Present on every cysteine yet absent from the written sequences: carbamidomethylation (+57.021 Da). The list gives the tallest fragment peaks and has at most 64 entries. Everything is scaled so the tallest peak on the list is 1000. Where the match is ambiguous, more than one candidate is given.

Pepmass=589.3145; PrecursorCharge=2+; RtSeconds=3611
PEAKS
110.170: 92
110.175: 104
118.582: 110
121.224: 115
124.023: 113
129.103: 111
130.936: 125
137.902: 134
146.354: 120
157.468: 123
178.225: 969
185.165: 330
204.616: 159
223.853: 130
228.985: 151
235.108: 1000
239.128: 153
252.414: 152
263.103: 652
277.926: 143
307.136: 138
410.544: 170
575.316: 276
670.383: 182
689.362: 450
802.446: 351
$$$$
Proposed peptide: DFILNSLNNK
Conf.: 90%
Molecular formula: C52H84N14O17; Bonds covered: 4 of 9; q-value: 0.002; Protein match: HECT-type E3 ubiquitin transferase (PBANKA_0802300, A0A509AGE6); Position in protein: 2393-2402; Taxon: Plasmodium berghei; Neutral mass: 1176.614 Da; Order not shown by the fragments: D1-F2, S6-K10
Fragment annotation: 129.103 is y(1)-H2O, 235.108 is a(2), 263.103 is b(2), 575.316 is y(5), 689.362 is y(6), 802.446 is y(7)

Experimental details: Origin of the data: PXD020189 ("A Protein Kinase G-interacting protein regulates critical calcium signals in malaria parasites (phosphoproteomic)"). Source organism: Plasmodium berghei ANKA. Sample conditions: strain: ANKA. The protease used was trypsin. Run on Orbitrap Fusion Lumos.